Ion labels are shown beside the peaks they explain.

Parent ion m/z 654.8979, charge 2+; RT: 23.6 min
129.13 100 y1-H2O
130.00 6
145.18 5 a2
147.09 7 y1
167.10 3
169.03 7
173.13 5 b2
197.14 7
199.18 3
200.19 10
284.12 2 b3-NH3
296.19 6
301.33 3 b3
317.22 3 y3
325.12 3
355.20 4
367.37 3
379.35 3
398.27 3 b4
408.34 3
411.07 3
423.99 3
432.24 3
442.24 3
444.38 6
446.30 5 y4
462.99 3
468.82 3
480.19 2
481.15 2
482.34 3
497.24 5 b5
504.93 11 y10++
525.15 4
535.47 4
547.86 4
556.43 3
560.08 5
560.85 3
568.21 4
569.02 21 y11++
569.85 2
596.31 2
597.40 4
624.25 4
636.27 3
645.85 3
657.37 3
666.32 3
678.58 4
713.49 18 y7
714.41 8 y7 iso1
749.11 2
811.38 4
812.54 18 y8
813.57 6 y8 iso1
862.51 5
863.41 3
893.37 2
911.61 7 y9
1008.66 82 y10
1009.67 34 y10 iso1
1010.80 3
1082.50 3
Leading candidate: TAKPVVGPIEGLK (0.99)
Mods: none; Elemental formula: C60H105N15O17; Calculated monoisotopic mass: 1307.7813 Da; Mass error: -0.0 ppm; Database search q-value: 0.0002; Source protein: Putative outer membrane protein (Ccel_1549, B8I275); Protein positions: 622-634; Measured neutral mass: 1307.781 Da

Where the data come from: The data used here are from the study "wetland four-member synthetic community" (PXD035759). The sample: organism: Ruminiclostridium cellulolyticum + Desulfovibrio vulgaris + Methanospirillum hungatei + Methanosaeta concilii; strain: H10 + Hildenborough + JF-1 + GP6; material: cells (quad-culture cell pellet); medium: modified VM medium with 10 g/L cellulose. The proteins were cleaved with trypsin. Note that the data were acquired on LTQ Orbitrap Elite with HCD fragmentation. Fragment masses are of low resolution, good to about 0.5 m/z.